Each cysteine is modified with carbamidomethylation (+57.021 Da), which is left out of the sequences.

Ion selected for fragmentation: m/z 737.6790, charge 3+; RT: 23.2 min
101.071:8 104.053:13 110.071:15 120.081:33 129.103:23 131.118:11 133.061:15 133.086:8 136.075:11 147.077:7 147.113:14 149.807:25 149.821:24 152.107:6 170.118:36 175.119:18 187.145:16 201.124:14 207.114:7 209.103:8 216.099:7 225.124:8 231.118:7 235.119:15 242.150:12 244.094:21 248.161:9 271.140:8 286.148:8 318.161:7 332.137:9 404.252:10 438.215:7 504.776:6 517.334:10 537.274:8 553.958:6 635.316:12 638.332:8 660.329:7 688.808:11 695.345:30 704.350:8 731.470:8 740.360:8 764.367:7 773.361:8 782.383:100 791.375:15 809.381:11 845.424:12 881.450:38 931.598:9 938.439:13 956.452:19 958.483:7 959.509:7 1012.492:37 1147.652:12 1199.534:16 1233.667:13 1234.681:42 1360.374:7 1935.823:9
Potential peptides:
1. HPDAK(hib)SSFDQMVSGTSFQR 0.90
Mass error: +4.0 ppm
Intensity explained: 50%
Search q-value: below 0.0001
From protein: 2-oxoglutarate dehydrogenase-like, mitochondrial (Ogdhl, E9Q7L0)
Location: 870-888
Neutral mass: 2210.015 Da
Residues whose order the peaks leave open: H1-P2, D3-K5, D9-Q10, S16-Q18
Peak assignments: 101.071 -> imm. Q | 104.053 -> imm. M | 110.071 -> imm. H | 120.081 -> imm. F | 175.119 -> y1 | 216.099 -> internal-DQ-CO | 231.118 -> internal-MV | 235.119 -> b2 | 244.094 -> internal-DQ | 286.148 -> y2-NH3 | 318.161 -> b5++ | 332.137 -> b3-H2O | 537.274 -> y4 | 635.316 -> b5 | 638.332 -> y5 | 695.345 -> y6 | 764.367 -> y7-H2O | 782.383 -> y7 | 791.375 -> b7-H2O | 809.381 -> b7 | 881.450 -> y8 | 938.439 -> b8-H2O | 956.452 -> b8 | 1012.492 -> y9 | 1199.534 -> b10

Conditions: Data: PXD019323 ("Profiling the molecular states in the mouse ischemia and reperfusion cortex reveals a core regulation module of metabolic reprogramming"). Taxonomy: Mus musculus. The digest was prepared with trypsin. Precursors were fragmented using HCD; instrument: Q Exactive Plus.